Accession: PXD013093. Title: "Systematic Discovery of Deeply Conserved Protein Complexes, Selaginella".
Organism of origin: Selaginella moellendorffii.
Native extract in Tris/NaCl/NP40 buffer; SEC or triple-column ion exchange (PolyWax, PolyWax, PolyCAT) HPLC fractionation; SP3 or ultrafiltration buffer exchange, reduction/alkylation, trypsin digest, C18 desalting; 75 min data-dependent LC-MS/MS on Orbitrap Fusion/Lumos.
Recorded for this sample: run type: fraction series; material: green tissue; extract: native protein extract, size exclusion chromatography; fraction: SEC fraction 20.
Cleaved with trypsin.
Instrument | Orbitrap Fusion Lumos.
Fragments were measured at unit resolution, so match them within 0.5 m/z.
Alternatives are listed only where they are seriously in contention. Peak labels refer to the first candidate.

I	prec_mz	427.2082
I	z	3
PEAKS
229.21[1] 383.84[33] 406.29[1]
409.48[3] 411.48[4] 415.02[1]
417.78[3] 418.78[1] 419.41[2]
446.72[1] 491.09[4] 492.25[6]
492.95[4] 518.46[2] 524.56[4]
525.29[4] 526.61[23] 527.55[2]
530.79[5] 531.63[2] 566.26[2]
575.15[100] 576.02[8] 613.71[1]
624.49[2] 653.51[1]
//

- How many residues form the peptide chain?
  The peptide is 11 residues long.

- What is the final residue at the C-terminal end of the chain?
  Arginine, written R.

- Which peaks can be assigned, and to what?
  409.48 = y3, 524.56 = y4, 491.09 = y8++, 526.61 = y9++, 575.15 = y10++, 383.84 = y10+++

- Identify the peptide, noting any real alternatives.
  * MPAAQKEDYAR	0.99